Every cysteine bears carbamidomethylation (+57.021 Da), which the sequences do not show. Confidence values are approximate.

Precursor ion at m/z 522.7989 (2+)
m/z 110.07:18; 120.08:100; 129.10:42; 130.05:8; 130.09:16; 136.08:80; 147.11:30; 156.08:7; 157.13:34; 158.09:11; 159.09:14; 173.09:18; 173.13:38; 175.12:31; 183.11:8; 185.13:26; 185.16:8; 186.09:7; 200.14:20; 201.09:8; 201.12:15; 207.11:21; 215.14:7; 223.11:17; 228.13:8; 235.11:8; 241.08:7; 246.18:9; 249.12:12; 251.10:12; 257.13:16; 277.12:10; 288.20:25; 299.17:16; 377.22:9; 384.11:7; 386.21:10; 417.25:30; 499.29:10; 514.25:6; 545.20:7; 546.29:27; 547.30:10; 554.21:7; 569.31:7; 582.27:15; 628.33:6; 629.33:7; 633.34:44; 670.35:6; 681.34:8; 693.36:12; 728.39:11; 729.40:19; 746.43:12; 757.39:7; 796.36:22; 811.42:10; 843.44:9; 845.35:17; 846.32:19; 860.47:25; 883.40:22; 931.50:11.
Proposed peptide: LANLGAQMVK, 0.99
Precursor mass error: +3.3 ppm
Intensity explained: 28%
Cleavages seen: 7 of 9
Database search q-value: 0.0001
Order taken from the database: G5-Q7
Fragment annotation:
147.11	y1
246.18	y2
377.22	y3
633.34	y6
746.43	y7
860.47	y8
931.50	y9
185.13	b2
299.17	b3
129.10	y1-H2O
130.09	y1-NH3
729.40	y7-NH3
843.44	y8-NH3
157.13	a2
257.13	internal-GAQ
Likely interfering peptide: KQELEENFEELR, 3+, precursor 521.93. Ions: y1 175.12, y2 288.20, y3 417.25, b4 499.29, y4 546.29, b5 628.33, y5 693.36

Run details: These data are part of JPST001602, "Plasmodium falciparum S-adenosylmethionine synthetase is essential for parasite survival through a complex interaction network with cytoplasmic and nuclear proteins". The digestion used trypsin. Peptides were fragmented with HCD.